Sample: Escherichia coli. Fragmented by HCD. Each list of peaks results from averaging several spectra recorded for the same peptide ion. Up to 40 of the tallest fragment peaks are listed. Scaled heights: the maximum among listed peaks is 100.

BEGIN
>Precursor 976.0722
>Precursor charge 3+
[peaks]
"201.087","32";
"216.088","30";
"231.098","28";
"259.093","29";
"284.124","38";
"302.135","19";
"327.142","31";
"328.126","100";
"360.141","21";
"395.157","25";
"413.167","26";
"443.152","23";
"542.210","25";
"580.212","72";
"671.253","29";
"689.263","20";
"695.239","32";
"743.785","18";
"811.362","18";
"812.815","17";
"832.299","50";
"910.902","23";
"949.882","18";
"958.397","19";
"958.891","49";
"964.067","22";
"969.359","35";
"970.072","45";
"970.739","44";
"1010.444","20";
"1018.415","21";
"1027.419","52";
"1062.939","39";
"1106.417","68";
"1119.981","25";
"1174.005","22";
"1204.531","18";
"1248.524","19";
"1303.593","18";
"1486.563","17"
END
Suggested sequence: EATEEELAHGHVHGAHDHHHDHDHDG
Confidence: 99%
PTMs: none; Explained intensity: 82%; Bonds covered: 17 of 25; Source protein: FKBP-type peptidyl-prolyl cis-trans isomerase SlyD (slyD, P0A9K9); Stretches of unproven order: E1-A2, G10-H11, G14-D17, H24-G26
Peak annotations:
201.087,b2
231.098,internal-TE
259.093,internal-EE
284.124,b3-H2O
302.135,b3
328.126,y3
360.141,internal-TEE
413.167,b4-H2O
443.152,y4
542.210,b5-H2O
580.212,y5
671.253,b6-H2O
689.263,b6
695.239,y6
743.785,y13^2+
832.299,y7
910.902,b17^2+
949.882,y17-H2O^2+
958.891,y17^2+
969.359,y8
970.072,prec-H2O^3+
1010.444,b9
1018.415,y18-H2O^2+
1027.419,y18^2+
1062.939,y19^2+
1106.417,y9
1174.005,b21^2+
1204.531,b11
1248.524,y22^2+
1303.593,b12
1486.563,y13